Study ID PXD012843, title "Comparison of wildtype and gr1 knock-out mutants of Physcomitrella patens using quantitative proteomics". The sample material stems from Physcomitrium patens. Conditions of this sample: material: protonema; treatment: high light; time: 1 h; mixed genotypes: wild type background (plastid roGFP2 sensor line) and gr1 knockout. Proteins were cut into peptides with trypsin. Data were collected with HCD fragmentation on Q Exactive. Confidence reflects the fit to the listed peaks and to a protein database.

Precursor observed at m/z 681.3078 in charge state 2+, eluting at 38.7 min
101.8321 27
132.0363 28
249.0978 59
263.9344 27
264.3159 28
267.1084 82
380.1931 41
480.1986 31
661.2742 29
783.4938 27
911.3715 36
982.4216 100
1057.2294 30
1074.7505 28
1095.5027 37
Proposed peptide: EHIASYGEGNER - strong
PTMs: none | Elemental formula: C56H84N18O22 | Precursor error: +0.2 ppm | Bonds covered: 2 of 11 | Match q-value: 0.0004 | Stretches of unproven order: E1-H2, A4-R12
Matched peaks: 249.0978: b2-H2O | 267.1084: b2 | 380.1931: b3 | 982.4216: y9 | 1095.5027: y10